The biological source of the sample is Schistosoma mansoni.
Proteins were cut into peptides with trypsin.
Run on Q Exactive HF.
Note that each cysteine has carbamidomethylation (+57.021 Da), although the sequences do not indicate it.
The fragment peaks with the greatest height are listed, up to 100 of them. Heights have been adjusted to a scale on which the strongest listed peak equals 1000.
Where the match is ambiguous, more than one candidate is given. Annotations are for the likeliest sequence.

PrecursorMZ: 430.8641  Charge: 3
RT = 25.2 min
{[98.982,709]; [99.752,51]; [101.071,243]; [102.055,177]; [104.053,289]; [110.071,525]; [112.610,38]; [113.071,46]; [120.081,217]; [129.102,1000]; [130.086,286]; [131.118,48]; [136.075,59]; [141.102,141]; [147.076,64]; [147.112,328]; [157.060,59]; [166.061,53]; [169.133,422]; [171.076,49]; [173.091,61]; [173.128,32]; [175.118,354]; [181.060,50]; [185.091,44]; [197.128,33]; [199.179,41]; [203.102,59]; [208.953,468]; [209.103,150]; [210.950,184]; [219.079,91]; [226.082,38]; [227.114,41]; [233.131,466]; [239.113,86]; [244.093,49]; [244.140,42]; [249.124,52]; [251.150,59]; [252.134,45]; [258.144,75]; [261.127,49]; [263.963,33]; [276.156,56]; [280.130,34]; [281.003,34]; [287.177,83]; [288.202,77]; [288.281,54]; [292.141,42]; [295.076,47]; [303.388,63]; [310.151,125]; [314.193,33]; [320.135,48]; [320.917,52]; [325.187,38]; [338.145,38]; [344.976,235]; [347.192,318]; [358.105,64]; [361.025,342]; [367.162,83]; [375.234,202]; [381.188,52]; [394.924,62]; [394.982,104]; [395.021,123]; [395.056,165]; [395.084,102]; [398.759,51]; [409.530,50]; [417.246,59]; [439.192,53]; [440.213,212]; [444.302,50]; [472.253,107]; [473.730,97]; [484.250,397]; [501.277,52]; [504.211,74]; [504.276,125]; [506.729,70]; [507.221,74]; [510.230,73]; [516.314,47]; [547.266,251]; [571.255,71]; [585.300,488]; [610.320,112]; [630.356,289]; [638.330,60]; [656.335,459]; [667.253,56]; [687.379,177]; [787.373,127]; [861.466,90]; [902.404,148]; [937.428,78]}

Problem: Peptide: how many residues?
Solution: Residue count: 11.

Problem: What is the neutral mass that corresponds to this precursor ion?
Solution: With 1.00728 as the proton mass, (m/z − 1.00728) × 3 = 1289.570 Da.

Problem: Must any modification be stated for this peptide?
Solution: Yes, this peptide has oxidation on M1.

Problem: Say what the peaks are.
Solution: 147.11: y1+, 276.16: y2+, 347.19: y3+, 484.25: y4+, 585.30: y5+, 656.34: y6+, 787.37: y7+, 902.40: y8+, 261.13: b2+, 504.21: b4+, 129.10: y1-H2O+, 130.09: y1-NH3+, 258.14: y2-H2O+, 638.33: y6-H2O+, 506.73: y9-H2O++, 507.22: y9-NH3++, 197.13: b2-CH4SO+, 325.19: b3-CH4SO+, 440.21: b4-CH4SO+, 571.26: b5-CH4SO+, 233.13: a2+, 409.53: prec-CH4SO+++, 292.14: internal ATH-H2O, 310.15: internal ATH, 320.14: internal HAE-H2O, 338.15: internal HAE, 381.19: internal ATHA, 439.19: internal THAE, 101.07: Q immonium, 102.06: E immonium, 104.05: M immonium, 110.07: H immonium

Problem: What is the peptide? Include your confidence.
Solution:
1. M[+15.9949]LQDMATHAEK - 99%

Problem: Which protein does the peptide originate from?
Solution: Spectrin beta chain (A0A3Q0KNV9), residues 1444 to 1454.